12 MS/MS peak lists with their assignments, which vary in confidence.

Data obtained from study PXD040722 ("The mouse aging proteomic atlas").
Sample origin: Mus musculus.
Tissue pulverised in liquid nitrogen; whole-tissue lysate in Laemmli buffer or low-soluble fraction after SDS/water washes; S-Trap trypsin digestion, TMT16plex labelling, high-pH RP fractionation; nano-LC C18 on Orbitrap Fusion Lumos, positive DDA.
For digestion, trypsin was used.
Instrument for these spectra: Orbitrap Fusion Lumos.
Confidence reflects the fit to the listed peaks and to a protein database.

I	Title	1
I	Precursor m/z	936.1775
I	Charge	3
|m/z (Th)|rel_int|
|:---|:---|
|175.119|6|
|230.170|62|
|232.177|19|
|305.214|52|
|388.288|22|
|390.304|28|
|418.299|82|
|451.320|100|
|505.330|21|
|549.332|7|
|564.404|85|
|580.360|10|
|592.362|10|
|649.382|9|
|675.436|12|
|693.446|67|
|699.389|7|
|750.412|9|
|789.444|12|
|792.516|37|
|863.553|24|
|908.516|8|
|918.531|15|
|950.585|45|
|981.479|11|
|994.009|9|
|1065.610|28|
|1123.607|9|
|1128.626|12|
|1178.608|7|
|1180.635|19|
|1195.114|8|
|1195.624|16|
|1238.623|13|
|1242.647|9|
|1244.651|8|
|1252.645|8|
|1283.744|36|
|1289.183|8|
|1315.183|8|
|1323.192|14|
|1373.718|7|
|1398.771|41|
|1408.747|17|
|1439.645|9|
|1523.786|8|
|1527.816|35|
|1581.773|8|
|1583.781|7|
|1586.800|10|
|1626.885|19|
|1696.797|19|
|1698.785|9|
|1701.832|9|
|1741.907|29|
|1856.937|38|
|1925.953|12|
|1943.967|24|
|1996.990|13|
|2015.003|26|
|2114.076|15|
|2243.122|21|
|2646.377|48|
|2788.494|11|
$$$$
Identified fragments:
305.21 tag ion
390.30 a1
418.30 b1
451.32 y1
505.33 b2
564.40 y2
592.36 b3
649.38 b4
675.44 y3-H2O
693.45 y3
792.52 y4
863.55 y5
950.59 y6
1065.61 y7
1178.61 b17++
1180.64 y8
1195.11 y17++
1195.62 y17++ isotope
1283.74 b7
1398.77 b8
1408.75 y10
1523.79 y11
1527.82 b9
1626.89 b10
1741.91 b11
1856.94 b12
1925.95 b13-H2O
1943.97 b13
1996.99 b14-H2O
2015.00 b14
2114.08 b15
2243.12 b16
Candidate: [+304.2071]-ISSGK[+304.2071]SDDEVDDSAVELK[+304.2071] - 99%

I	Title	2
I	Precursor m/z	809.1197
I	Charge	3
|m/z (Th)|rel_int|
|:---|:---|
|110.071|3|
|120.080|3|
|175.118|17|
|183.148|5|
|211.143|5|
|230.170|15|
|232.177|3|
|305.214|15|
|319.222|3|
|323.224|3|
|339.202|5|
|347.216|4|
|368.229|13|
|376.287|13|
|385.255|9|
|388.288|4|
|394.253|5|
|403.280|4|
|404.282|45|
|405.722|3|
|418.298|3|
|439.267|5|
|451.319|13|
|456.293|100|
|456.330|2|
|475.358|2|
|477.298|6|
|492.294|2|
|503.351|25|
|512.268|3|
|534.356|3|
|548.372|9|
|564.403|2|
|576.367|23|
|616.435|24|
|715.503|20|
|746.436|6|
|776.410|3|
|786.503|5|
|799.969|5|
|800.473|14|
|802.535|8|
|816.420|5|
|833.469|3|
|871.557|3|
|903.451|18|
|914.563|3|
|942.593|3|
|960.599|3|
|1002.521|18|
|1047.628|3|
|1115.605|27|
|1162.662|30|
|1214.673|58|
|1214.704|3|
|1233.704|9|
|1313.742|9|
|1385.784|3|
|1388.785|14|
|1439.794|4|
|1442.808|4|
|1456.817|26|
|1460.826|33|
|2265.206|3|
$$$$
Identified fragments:
305.21 tag ion
405.72 y4++
451.32 y1
477.30 b2
534.36 y2-CH4SO
548.37 a3
576.37 b3
746.44 y4-CH4SO
786.50 b5
833.47 y5-CH4SO
914.56 b6
1214.70 b9
1439.79 b11-NH3
Candidate: [+304.2071]-ATVPLQSNVIEASPDM[+15.9949]K[+304.2071] selected as M+1 - 50%; or [+304.2071]-ATVPLQSNVIEASP[+15.9949]DMK[+304.2071] selected as M+1 - 15%; or none of these - 35%
The fragments leave the site open.

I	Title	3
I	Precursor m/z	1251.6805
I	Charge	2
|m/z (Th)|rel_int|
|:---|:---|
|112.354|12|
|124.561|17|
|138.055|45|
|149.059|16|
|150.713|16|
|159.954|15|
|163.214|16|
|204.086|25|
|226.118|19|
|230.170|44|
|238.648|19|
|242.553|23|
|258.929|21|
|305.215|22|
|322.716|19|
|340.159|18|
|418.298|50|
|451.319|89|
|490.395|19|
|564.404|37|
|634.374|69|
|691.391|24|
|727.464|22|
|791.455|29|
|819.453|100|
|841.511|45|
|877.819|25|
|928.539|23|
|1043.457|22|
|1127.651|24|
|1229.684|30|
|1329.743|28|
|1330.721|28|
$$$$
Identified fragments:
226.12 int QP
305.22 tag ion
418.30 b1
451.32 y1
564.40 y2
634.37 b3
691.39 b4
727.46 y3
791.46 a5
819.45 b5
841.51 y5
928.54 y6
1127.65 y9
1329.74 y11
Candidate: [+304.2071]-ITN[+0.9840]GQPQQTTGAASGGYIK[+304.2071] selected as M+1 - 85%; or none of these - 15%

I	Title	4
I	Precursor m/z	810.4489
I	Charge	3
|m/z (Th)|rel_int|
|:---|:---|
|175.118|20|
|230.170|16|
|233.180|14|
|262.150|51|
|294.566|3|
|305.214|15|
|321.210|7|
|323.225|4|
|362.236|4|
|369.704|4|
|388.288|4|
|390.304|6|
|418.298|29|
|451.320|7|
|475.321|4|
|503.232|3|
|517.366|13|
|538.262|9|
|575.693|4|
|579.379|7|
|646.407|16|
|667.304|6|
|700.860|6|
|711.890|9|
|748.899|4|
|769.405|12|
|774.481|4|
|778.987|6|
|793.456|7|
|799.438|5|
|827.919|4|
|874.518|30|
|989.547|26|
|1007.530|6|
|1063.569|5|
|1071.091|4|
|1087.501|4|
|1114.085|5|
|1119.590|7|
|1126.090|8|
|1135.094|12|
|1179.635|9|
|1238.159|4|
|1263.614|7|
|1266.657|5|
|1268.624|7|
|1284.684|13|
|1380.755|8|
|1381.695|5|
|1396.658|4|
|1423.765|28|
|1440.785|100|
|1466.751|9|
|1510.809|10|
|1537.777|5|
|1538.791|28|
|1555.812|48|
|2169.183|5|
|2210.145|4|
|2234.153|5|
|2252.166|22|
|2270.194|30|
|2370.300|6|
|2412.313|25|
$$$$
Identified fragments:
175.12 y1
262.15 y2
305.21 tag ion
390.30 a1
418.30 b1
517.37 b2
538.26 y4
646.41 b3
667.30 y5
711.89 y9-H2O++
769.41 y10-H2O++
874.52 b5
989.55 b6
1119.59 b14-NH3++
1423.77 y9-NH3
1440.79 y9
1538.79 y10-NH3
1555.81 y10
Candidate: [+304.2071]-LVEIDN[+0.9840]GK[+304.2071]QREFESR - 90%

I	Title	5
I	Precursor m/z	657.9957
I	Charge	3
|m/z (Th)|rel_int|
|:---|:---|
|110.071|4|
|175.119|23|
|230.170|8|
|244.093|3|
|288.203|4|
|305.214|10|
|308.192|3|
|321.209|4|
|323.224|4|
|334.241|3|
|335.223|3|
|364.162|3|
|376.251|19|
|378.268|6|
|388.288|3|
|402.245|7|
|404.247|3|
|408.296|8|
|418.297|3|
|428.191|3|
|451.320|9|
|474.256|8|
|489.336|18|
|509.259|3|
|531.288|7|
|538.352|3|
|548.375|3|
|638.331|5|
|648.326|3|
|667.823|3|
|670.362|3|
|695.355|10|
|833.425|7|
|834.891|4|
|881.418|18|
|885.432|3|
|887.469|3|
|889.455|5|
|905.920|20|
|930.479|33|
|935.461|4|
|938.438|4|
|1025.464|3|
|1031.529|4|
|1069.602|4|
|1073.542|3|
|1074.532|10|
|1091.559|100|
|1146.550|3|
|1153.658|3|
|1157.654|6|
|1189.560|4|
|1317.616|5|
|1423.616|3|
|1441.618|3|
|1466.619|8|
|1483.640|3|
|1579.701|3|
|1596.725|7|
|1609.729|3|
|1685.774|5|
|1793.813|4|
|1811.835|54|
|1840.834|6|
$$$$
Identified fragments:
175.12 y1
244.09 int EN
288.20 y2
305.21 tag ion
376.25 b1
402.25 y3
474.26 y7++
489.34 b2
509.26 y8-NH3++
531.29 y4
638.33 b3
667.82 y12++
670.36 y5-NH3
695.36 b4
833.43 y6-NH3
881.42 b6
930.48 y7-NH3
938.44 b7
1025.46 b8
1073.54 y9-H2O
1074.53 y9-NH3
1091.56 y9
1189.56 y10-NH3
1317.62 y12-NH3
1466.62 y13-NH3
1483.64 y13
1579.70 y14-NH3
1596.73 y14
Candidate: [+304.2071]-AIC[+45.9877]GAN[+0.9840]GSPYRENLR - 90%

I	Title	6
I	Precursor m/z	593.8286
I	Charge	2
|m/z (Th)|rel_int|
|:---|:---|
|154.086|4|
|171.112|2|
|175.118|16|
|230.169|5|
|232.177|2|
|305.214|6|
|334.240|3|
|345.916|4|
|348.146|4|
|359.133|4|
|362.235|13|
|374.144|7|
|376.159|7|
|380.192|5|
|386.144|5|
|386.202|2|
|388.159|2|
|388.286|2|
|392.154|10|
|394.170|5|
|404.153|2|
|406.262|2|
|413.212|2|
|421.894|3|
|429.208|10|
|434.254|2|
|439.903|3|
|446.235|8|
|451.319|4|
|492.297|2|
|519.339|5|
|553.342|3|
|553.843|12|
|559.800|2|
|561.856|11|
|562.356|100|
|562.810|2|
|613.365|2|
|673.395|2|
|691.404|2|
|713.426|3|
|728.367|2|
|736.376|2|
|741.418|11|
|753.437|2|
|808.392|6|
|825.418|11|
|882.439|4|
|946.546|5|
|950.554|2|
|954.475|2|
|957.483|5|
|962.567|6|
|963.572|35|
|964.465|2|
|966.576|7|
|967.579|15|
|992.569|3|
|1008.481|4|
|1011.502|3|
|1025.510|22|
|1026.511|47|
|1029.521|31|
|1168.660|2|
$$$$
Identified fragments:
175.12 y1
305.21 tag ion
334.24 a1
362.24 b1
413.21 y8++
429.21 y4-NH3
446.24 y4
613.37 b4
713.43 a5
728.37 y7
741.42 b5
808.39 y8-NH3
825.42 y8
Candidate: [+304.2071]-GPPGQP[+15.9949]GTR - 70%; or none of these - 30%

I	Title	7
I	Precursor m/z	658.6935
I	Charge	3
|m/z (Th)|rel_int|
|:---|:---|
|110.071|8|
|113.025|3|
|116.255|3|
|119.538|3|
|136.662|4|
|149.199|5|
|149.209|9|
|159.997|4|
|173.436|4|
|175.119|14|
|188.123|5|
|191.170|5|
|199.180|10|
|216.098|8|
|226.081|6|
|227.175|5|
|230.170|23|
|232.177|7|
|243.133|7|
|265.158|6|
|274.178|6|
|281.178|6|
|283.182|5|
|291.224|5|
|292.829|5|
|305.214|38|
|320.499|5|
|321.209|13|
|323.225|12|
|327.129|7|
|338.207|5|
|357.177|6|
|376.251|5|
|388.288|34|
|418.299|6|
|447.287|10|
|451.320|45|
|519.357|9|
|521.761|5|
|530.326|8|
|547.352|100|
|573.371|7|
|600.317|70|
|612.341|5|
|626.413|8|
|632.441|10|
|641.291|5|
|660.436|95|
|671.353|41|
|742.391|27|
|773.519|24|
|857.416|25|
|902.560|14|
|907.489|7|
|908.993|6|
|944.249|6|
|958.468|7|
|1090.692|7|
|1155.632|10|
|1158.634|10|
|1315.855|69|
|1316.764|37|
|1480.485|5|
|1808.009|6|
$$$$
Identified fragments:
199.18 int LI-CO
216.10 int NT
227.18 int LI
243.13 int IE
274.18 b2++
305.21 tag ion
357.18 int IEN
451.32 y1
519.36 a2
530.33 b2-NH3
547.35 b2
600.32 y2
632.44 a3
660.44 b3
671.35 y3
742.39 y4
773.52 b4
857.42 y5
902.56 b5
958.47 y6
Candidate: NK[+304.2071]LIENTDAAC[+45.9877]K[+304.2071] - 90%

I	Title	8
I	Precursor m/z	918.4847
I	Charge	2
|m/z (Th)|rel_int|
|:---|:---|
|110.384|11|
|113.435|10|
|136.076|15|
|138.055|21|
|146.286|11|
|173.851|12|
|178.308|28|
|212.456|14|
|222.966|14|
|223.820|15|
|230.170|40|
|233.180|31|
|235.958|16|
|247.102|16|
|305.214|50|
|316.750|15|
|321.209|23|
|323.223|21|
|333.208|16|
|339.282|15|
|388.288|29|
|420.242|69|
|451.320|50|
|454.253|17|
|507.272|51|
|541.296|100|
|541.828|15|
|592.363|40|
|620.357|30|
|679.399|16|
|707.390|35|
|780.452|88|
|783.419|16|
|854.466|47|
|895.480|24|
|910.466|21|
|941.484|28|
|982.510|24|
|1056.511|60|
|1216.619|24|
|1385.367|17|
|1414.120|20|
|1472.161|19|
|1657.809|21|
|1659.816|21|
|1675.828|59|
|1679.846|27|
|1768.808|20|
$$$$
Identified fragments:
305.21 tag ion
420.24 b1
451.32 y1
507.27 b2
592.36 a3
620.36 b3
679.40 y3
707.39 b4
780.45 y4
895.48 y5
941.48 b6
982.51 y6
1056.51 b7
1216.62 y8
Candidate: [+304.2071]-DSLSFSN[+0.9840]TNNK[+304.2071] - 99%

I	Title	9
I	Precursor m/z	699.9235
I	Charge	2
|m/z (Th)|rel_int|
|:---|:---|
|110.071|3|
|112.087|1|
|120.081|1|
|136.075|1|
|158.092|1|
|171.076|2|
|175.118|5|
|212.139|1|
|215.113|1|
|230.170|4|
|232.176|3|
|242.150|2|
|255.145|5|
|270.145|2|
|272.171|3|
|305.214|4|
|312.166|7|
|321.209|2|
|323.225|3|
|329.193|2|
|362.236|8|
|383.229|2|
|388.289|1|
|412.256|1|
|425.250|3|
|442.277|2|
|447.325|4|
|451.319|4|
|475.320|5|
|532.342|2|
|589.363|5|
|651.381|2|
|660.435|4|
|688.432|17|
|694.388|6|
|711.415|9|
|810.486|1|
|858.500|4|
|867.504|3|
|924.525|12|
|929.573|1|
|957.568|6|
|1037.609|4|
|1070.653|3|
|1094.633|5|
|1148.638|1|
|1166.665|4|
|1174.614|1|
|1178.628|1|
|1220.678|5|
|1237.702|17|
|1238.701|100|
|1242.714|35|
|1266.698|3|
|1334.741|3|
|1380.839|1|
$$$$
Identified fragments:
112.09 imm. R-NH3
158.09 y1-NH3
175.12 y1
255.15 y2-NH3
270.15 int GVP[+15.9949]
272.17 y2
305.21 tag ion
312.17 y3-NH3
329.19 y3
362.24 b1
383.23 int P[+15.9949]GVL
425.25 y4-NH3
442.28 y4
447.33 a2
475.32 b2
532.34 b3
589.36 b4
660.44 a5
688.43 b5
694.39 y7-NH3
711.42 y7
810.49 y8
858.50 b7
867.50 y9
924.53 y10
929.57 a8
957.57 b8
1037.61 y11
1070.65 b9
Candidate: [+304.2071]-GIGGVP[+15.9949]GVLGPR - 75%; or none of these - 25%

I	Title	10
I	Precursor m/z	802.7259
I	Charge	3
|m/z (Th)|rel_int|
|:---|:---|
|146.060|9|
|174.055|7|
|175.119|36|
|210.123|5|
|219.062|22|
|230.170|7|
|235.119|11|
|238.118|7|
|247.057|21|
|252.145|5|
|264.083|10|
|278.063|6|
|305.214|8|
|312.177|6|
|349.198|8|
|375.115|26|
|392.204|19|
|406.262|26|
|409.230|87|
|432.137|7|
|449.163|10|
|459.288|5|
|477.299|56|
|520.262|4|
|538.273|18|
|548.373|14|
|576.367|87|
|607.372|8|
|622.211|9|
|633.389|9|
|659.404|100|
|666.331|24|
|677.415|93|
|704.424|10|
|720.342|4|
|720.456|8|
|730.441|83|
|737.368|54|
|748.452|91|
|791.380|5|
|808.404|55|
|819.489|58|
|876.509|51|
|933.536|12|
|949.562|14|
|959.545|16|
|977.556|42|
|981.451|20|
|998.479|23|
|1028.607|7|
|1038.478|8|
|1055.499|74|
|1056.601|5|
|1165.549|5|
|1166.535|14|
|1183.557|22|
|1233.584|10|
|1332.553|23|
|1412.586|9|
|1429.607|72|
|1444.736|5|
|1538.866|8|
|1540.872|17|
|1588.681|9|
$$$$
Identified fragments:
175.12 y1
219.06 int PC[+45.9877]-CO
235.12 int PH
247.06 int PC[+45.9877]
278.06 int C[+45.9877]Q
305.21 tag ion
312.18 y2
375.12 int PC[+45.9877]Q
392.20 y3-NH3
406.26 b1
409.23 y3
432.14 int PC[+45.9877]QG
459.29 b2-H2O
477.30 b2
520.26 y4-H2O
538.27 y4
548.37 a3
576.37 b3
622.21 int PC[+45.9877]QGW[+3.9949]
659.40 b4-H2O
666.33 y5
677.42 b4
720.34 y6-NH3
720.46 a5
730.44 b5-H2O
737.37 y6
748.45 b5
791.38 y7-NH3
808.40 y7
819.49 b6
876.51 b7
949.56 a8
959.55 b8-H2O
977.56 b8
981.45 y8-NH3
998.48 y8
1038.48 y9-NH3
1055.50 y9
1056.60 b9-H2O
1165.55 y10-H2O
1166.54 y10-NH3
1183.56 y10
1332.55 y11
1412.59 y12-NH3
1429.61 y12
Candidate: [+304.2071]-TAVTAAGTPC[+45.9877]QGW[+3.9949]AAQEPHR - 40%; or none of these - 60%

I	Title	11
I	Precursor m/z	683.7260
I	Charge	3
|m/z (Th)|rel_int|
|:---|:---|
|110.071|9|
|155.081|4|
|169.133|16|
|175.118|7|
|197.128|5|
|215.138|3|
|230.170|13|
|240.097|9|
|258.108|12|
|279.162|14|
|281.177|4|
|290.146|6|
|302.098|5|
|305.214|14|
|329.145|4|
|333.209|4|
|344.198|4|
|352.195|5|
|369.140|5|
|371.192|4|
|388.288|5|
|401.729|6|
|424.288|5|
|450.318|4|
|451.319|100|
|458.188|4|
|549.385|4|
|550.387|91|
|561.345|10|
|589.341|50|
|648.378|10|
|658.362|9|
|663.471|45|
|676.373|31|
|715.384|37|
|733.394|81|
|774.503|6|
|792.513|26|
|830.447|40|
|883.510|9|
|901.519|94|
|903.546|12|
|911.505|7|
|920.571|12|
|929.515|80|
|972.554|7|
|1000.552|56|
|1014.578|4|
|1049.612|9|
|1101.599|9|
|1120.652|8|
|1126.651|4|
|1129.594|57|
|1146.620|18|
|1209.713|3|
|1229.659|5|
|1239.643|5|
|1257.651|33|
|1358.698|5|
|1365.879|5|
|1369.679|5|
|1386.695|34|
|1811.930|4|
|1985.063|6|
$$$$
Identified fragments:
110.07 imm. H
155.08 int GP
169.13 int PV-CO
197.13 int PV
240.10 int EQ-H2O
258.11 int EQ
305.21 tag ion
329.15 int AEQ
371.19 int QEI
424.29 a1
451.32 y1
458.19 int AEQE
550.39 y2
561.35 a2
589.34 b2
648.38 a3
658.36 b3-H2O
663.47 y3
676.37 b3
715.38 b4-H2O
733.39 b4
774.50 y4-H2O
792.51 y4
830.45 b5
901.52 a6
903.55 y5-NH3
911.51 b6-H2O
920.57 y5
929.52 b6
972.55 a7
1000.55 b7
1049.61 y6
1101.60 a8
1120.65 y7
1129.59 b8
1229.66 a9
1239.64 b9-H2O
1257.65 b9
1358.70 a10
1369.68 b10-NH3
1386.70 b10
Candidate: [+304.2071]-FHSGPVAEQEIVK[+304.2071] - 99%

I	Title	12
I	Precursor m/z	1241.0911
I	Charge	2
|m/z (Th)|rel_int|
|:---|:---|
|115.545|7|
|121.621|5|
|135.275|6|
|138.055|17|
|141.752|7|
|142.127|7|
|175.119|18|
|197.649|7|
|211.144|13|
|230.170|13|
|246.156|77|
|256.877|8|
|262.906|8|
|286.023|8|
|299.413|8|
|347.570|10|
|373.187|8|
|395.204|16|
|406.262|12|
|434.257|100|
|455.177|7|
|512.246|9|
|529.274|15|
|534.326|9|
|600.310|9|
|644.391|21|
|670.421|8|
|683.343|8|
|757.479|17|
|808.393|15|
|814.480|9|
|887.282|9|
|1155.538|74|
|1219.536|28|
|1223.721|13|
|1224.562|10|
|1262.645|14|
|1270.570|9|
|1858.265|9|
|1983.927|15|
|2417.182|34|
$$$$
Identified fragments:
175.12 y1
211.14 int PL
246.16 y2
406.26 a1
434.26 b1
512.25 y5-NH3
529.27 y5
600.31 y6
644.39 b3
683.34 y7-CH4SO
757.48 b4
1155.54 y13-CH4SO
1219.54 y13
1262.65 b9
1270.57 y14-CH4SO
1983.93 y21-CH4SO
Candidate: [+304.2071]-EPLLSSSEN[+0.9840]GTGGAEM[+15.9949]APADAR - 90%